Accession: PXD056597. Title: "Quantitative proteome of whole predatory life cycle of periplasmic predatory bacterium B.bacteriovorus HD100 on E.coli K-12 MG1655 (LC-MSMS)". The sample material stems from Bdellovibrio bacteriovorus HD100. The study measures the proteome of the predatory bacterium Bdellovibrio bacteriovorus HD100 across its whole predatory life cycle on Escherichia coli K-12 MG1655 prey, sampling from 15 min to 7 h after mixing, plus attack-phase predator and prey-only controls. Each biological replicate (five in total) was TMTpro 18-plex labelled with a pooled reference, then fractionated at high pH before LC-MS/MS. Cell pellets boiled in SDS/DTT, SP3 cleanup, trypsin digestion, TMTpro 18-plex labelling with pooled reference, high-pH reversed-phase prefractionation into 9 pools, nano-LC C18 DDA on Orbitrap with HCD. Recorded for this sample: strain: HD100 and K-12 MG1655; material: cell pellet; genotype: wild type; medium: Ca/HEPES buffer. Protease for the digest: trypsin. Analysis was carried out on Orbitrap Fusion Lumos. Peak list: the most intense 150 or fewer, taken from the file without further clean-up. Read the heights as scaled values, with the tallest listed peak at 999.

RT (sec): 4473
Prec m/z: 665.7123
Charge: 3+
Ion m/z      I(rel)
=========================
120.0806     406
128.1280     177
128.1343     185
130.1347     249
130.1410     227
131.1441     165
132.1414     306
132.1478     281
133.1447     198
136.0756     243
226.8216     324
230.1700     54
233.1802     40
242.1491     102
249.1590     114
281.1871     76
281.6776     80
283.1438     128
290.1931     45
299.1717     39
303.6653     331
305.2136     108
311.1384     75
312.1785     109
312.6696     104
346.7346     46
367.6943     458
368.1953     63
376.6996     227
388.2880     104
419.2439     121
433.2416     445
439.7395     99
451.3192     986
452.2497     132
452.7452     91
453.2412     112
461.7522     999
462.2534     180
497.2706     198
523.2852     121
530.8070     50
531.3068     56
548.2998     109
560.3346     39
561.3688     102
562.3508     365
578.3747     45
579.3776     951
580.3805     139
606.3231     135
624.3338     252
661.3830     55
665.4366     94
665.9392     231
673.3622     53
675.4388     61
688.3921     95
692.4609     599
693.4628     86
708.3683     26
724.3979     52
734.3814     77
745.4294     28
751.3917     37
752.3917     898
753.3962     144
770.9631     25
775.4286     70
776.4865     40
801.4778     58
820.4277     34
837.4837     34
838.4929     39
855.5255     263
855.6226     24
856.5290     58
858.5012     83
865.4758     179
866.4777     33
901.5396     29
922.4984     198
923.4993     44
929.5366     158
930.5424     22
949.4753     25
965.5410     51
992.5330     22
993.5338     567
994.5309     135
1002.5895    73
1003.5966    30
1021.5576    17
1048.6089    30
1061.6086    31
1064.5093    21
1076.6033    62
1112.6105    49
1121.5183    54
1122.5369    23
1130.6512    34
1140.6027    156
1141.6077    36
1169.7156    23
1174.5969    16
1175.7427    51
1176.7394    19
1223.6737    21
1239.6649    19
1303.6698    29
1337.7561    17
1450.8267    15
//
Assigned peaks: [(451.3192, "y1"), (579.3776, "y2"), (290.1931, "y2++"), (692.4609, "y3"), (346.7346, "y3++"), (855.5255, "y4"), (1002.5895, "y5"), (1130.6512, "y7"), (452.2497, "b1"), (523.2852, "b2"), (624.3338, "b3"), (752.3917, "b4"), (865.4758, "b5"), (922.4984, "b6"), (993.5338, "b7"), (1140.6027, "b8"), (1303.6698, "b9"), (561.3688, "y2-H2O"), (562.3508, "y2-NH3"), (281.6776, "y2-NH3++"), (675.4388, "y3-NH3"), (838.4929, "y4-NH3"), (560.3346, "b3-CH4SO"), (606.3231, "b3-H2O"), (688.3921, "b4-CH4SO"), (734.3814, "b4-H2O"), (801.4778, "b5-CH4SO"), (858.5012, "b6-CH4SO"), (929.5366, "b7-CH4SO"), (1076.6033, "b8-CH4SO"), (1239.6649, "b9-CH4SO"), (724.3979, "a4"), (837.4837, "a5"), (965.5410, "a7"), (1112.6105, "a8"), (242.1491, "internal QI"), (283.1438, "internal FY-CO"), (299.1717, "internal QIG"), (311.1384, "internal FY"), (120.0806, "imm. F"), (136.0756, "imm. Y"), (305.2136, "tag ion"), (128.1280, "reporter"), (128.1343, "reporter"), (130.1347, "reporter"), (130.1410, "reporter"), (131.1441, "reporter"), (132.1414, "reporter"), (132.1478, "reporter"), (133.1447, "reporter"), (580.3805, "y2 M+1"), (693.4628, "y3 M+1"), (753.3962, "b4 M+1"), (856.5290, "y4 M+1"), (866.4777, "b5 M+1"), (923.4993, "b6 M+1"), (930.5424, "b7-CH4SO M+1"), (994.5309, "b7 M+1"), (1003.5966, "y5 M+1"), (1141.6077, "b8 M+1")]
Proposed sequence: [TMTpro]-M[Oxidation]ATQIGAFYLQK[TMTpro] (99%)
Chemical formula: C79[13C]14H149N17[15N]4O24S | Calculated monoisotopic mass: 1994.1156 Da | Precursor error: -0.3 ppm | Intensity explained: 66% | Protein match: Alanine dehydrogenase (alaDH, Q6MKC3) | Residues: 140-151 | Protein's organism: Bdellovibrio bacteriovorus | Neutral mass: 1994.115 Da | Order taken from the database: none
Probable second peptide in the scan: [TMTpro]-DQINVGDEFAQAIDR [z=3] - b2 548.2998, b3 661.3830, y6 673.3622, b4 775.4286, y7 820.4277, y8 949.4753, y10 1121.5183